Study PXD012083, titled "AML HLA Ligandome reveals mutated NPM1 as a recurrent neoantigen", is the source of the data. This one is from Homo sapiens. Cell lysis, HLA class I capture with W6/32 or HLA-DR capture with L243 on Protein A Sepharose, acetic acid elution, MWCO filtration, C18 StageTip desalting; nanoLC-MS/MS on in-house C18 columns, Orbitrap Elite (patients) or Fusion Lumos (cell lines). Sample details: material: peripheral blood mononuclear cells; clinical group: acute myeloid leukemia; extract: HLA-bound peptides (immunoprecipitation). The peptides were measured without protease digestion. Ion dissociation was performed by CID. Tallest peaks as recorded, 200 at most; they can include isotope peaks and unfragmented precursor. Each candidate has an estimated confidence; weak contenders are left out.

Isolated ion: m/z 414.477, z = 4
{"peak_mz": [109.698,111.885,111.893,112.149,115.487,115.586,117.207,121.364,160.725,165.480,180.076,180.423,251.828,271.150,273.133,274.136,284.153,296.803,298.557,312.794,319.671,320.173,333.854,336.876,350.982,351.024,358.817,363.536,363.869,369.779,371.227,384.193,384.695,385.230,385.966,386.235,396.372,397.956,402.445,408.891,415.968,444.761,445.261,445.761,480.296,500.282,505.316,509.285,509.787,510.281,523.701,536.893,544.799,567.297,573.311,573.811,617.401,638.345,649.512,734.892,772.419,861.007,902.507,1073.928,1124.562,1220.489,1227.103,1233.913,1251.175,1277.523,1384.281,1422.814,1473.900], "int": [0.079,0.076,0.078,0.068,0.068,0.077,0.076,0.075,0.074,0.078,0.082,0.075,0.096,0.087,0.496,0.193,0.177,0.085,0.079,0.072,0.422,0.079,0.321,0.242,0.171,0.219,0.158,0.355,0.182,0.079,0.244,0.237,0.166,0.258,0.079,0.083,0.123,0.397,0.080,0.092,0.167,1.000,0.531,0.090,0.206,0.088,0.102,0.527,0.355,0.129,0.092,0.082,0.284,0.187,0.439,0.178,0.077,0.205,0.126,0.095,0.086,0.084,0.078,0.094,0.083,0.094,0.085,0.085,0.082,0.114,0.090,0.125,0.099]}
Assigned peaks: 271.150 [b2], 284.153 [b6²⁺], 319.671 [b7²⁺], 320.173 [b7²⁺ 13C], 363.536 [y9³⁺], 363.869 [y9³⁺ 13C], 371.227 [y6²⁺], 384.193 [b8²⁺], 384.695 [b8²⁺ 13C], 385.966 [y14⁴⁺], 444.761 [y7²⁺], 445.261 [y7²⁺ 13C], 445.761 [y7²⁺ 13C2], 500.282 [y8-H2O²⁺], 509.285 [y8²⁺], 509.787 [y8²⁺ 13C], 510.281 [b5], 544.799 [y9²⁺], 567.297 [b6], 573.311 [y10²⁺], 573.811 [y10²⁺ 13C]
Proposed peptide: NRAAPGAEFAPNKRR, 90%
Modified residues: none; Share of listed intensity explained: 47%; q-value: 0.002; Organism: Homo sapiens; Residues whose order the peaks leave open: A3-P5, A10-R15